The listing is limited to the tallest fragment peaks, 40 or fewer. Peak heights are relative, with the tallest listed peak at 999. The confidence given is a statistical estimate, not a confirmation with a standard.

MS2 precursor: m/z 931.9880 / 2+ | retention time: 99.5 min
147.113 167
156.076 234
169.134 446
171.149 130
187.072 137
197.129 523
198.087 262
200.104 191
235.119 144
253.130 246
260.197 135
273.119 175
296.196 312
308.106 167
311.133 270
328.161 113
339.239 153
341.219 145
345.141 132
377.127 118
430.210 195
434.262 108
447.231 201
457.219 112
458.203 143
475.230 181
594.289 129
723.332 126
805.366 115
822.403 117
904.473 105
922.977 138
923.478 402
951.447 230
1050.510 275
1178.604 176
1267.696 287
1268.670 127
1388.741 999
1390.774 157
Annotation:
147.113 y1
260.197 y2
434.262 y4
594.289 y5
723.332 y6
822.403 y7
951.447 y8
1050.510 y9
1178.604 y10
1388.741 y12
200.104 b2
328.161 b4
475.230 b5
805.366 y7-NH3
253.130 b3-H2O
311.133 b4-NH3
457.219 b5-H2O
458.203 b5-NH3
447.231 a5
922.977 parent-H2O 2+
923.478 parent-NH3 2+
339.239 int. PLK
Leading candidate: QAAGFPLKVEVEC[Carbamidomethyl]SSLK
Probability correct: 0.99
Next best: none found
Mods: carbamidomethylation on C13 | Molecular formula: C82H135N21O26S | Precursor error: +0.4 ppm | Bonds covered: 12 of 16 | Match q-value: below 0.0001 | Precursor neutral mass: 1861.961 Da | Residues the ladder does not order: Q1-A2, A3-G4, P6-L7

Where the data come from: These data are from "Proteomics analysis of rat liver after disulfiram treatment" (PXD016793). Species of origin: Rattus norvegicus. The sample: strain: Sprague-Dawley; material: liver; treatment: none (standard diet alone); dose: 0 mg/kg body weight; medium: standard diet; time: 12 weeks. Digestion: trypsin. The fragmentation method was HCD, and the measurements were made on Q Exactive.